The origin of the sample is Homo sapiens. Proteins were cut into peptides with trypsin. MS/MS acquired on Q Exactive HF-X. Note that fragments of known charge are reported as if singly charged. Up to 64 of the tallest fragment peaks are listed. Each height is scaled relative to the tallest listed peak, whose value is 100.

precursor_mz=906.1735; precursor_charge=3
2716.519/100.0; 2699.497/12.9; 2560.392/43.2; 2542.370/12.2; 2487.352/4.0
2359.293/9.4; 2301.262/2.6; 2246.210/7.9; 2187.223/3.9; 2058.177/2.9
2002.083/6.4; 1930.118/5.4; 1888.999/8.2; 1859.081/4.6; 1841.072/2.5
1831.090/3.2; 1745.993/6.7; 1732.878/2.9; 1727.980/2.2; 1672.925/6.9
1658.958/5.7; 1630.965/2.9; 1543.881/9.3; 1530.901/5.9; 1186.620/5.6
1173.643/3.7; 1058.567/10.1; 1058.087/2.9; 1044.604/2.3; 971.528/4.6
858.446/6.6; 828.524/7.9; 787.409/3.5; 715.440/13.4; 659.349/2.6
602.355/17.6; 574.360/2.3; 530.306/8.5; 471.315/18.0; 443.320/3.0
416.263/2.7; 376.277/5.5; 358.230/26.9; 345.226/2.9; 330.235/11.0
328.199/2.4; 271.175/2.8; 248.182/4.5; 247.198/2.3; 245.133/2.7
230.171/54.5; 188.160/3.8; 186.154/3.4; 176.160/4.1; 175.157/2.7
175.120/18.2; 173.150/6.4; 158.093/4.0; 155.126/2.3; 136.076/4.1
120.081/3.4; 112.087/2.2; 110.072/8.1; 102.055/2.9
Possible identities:
#1 [TMT6plex]-QLMLLSEEK[TMT6plex]QSLAQENAGLR (99%)
Elemental formula: C111[13C]8H204N30[15N]2O37S | Calculated mass: 2715.4995 Da | Bond coverage: 17 of 19 | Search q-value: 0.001 | Organism: Homo sapiens | Observed mass: 2715.499 Da
What each peak is: y1 at 175.120, y3 at 345.226, y4 at 416.263, y5 at 530.306, y6 at 659.349, y7 at 787.409, y8 at 858.446, y9 at 971.528, y10 at 1058.567, y11 at 1186.620, y12 at 1543.881, y13 at 1672.925, y15 at 1888.999, y16 at 2002.083, y17 2+ at 1058.087, y18 at 2246.210, y19 at 2359.293, b1 at 358.230, b2 at 471.315, b3 at 602.355, b4 at 715.440, b5 at 828.524, b7 at 1044.604, b8 at 1173.643, b9 at 1530.901, b10 at 1658.958, b11 at 1745.993, b12 at 1859.081, b13 at 1930.118, b14 at 2058.177, b15 at 2187.223, b16 at 2301.262, y1-NH3 at 158.093, y2-NH3 at 271.175, y3-NH3 at 328.199, b11-H2O at 1727.980, b12-H2O at 1841.072, a1 at 330.235, a2 at 443.320, a3 at 574.360, a10 at 1630.965, a12 at 1831.090, p at 2716.519, int LM at 245.133, immonium E at 102.055, immonium R-NH3 at 112.087, tag ion at 230.171